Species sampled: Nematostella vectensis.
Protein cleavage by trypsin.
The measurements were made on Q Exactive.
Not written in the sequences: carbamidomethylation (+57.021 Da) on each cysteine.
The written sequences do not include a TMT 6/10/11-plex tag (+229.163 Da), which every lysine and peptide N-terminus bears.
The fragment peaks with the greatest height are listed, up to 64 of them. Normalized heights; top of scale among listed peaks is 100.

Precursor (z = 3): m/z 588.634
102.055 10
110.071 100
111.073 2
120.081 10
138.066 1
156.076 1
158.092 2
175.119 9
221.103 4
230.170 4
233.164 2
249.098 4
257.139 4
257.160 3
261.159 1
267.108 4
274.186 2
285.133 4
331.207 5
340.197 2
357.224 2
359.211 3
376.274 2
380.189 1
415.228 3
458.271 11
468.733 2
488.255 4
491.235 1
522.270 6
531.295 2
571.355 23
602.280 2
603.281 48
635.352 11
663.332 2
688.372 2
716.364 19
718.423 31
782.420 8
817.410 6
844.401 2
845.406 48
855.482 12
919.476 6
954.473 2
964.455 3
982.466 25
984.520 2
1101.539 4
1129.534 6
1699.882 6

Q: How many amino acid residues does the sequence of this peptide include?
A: The peptide has 12 residues.

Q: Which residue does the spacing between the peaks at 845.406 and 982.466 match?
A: The interval measures 137.060 and matches histidine (H), residue mass 137.059.

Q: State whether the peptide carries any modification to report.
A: Yes. The peptide carries the following: oxidation on M10.

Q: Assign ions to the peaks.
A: 175.119 = y1; 274.186 = y2; 522.270 = y4; 635.352 = y5; 782.420 = y6; 919.476 = y7; 359.211 = b1; 488.255 = b2; 603.281 = b3; 716.364 = b4; 845.406 = b5; 982.466 = b6; 1129.534 = b7; 158.092 = y1-17; 257.160 = y2-17; 357.224 = y3-64; 458.271 = y4-64; 571.355 = y5-64; 718.423 = y6-64; 855.482 = y7-64; 984.520 = y8-64; 964.455 = b6-18; 663.332 = b9-18^2; 688.372 = a4; 817.410 = a5; 954.473 = a6; 1101.539 = a7; 233.164 = int FI-28; 249.098 = int EH-18; 257.139 = int HF-28; 261.159 = int FI; 267.108 = int EH; 285.133 = int HF; 380.189 = int IEH; 102.055 = imm E; 110.071 = imm H; 120.081 = imm F; 230.170 = cleaved tag; 111.073 = imm H M+1

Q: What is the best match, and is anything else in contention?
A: EEDIEHFITM(+15.99)VR
Assignment confidence: secure, 99%

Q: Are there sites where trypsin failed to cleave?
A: Zero.

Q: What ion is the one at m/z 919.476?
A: m/z 919.476 corresponds to y7, i.e. the last 7 residues (HFITMVR), charge 1+.

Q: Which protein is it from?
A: Enoyl-CoA delta isomerase 1, mitochondrial (NEMVEDRAFT_v1g202352, A7RUH9), residues 272 to 283.